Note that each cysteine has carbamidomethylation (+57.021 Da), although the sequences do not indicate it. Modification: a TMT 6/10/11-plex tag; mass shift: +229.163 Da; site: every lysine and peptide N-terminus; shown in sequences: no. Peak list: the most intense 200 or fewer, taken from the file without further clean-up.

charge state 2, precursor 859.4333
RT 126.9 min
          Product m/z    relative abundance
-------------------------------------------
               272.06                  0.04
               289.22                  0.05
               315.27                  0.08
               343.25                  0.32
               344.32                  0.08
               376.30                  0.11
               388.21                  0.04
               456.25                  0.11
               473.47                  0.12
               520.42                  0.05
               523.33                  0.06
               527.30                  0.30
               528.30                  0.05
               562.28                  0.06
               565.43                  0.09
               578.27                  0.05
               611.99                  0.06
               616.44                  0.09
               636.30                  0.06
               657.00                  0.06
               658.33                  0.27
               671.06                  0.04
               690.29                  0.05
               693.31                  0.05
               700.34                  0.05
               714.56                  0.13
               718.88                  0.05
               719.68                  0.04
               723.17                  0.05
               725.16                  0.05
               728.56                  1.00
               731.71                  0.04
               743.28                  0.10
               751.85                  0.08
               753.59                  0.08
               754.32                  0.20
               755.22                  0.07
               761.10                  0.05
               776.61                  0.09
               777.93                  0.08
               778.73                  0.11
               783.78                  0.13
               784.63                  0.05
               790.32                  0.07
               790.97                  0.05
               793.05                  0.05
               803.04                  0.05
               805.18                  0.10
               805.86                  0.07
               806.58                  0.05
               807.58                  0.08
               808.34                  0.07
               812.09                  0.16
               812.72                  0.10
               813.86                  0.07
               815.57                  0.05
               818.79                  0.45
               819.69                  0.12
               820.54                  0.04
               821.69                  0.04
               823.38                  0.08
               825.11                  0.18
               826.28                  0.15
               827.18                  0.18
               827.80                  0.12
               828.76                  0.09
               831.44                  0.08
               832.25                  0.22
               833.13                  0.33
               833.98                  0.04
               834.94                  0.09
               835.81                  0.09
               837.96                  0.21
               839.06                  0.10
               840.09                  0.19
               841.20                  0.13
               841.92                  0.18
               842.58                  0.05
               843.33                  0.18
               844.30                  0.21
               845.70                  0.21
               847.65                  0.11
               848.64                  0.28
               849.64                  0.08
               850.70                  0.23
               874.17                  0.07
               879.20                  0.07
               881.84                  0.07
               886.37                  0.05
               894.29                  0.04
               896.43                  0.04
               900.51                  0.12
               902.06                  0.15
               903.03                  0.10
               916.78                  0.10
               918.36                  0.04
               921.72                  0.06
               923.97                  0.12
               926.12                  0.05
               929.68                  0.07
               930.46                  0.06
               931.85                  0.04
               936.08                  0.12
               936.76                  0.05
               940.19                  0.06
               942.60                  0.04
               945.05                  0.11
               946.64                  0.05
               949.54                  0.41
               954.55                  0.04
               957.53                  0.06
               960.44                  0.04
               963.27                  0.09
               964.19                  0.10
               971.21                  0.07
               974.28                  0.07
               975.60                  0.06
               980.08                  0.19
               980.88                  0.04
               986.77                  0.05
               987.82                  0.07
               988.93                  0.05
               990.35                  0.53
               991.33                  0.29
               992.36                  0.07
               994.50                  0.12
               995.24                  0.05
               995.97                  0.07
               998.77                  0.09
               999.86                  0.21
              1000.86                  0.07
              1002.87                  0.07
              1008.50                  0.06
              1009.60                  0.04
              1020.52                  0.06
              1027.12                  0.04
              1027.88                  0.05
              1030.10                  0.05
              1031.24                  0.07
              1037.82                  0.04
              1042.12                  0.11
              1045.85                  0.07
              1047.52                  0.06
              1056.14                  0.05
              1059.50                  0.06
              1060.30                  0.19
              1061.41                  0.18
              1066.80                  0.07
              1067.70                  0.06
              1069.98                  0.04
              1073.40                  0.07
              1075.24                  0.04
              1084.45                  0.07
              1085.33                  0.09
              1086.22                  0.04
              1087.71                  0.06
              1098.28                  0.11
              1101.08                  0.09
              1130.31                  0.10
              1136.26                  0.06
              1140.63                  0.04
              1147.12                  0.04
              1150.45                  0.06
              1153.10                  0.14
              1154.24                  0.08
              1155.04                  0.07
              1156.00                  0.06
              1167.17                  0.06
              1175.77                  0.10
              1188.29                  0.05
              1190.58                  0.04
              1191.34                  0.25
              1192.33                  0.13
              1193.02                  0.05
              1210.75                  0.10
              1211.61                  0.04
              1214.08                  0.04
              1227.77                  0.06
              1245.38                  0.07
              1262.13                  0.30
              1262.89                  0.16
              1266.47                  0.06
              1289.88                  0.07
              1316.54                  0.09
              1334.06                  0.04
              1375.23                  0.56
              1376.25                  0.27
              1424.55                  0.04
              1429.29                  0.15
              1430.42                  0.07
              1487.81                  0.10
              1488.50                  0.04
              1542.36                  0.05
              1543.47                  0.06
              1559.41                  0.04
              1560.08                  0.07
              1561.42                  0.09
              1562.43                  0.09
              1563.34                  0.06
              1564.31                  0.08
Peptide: IIAMCGDYYIGGR (99%)
PTMs: only the fixed ones
Calculated mass: 1716.8530 Da
Share of listed intensity explained: 24%
Backbone bonds with an ion: 9 of 12
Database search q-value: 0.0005
Measured neutral mass: 1716.852 Da
Peaks accounted for: 315.27 -> a1, 343.25 -> b1, 456.25 -> b2, 527.30 -> b3, 528.30 -> b3 M+1, 565.43 -> y5, 658.33 -> b4, 728.56 -> y6, 790.32 -> a5, 843.33 -> y7, 900.51 -> y8, 990.35 -> b7, 991.33 -> b7 M+1, 1060.30 -> y9, 1191.34 -> y10, 1192.33 -> y10 M+1, 1316.54 -> b9, 1375.23 -> y12, 1376.25 -> y12 M+1

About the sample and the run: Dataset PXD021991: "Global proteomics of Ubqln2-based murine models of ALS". Organisms in this study: Homo sapiens and Mus musculus. Recorded for this sample: material: hippocampus; tmt channels: Ubqln2 knockout and wild type littermates mixed; method: TMT10-plex SPS-MS3, Orbitrap Fusion; fraction: 4. The digestion used trypsin. Spectra were acquired by CID fragmentation. Fragment masses are of low resolution, good to about 0.5 m/z.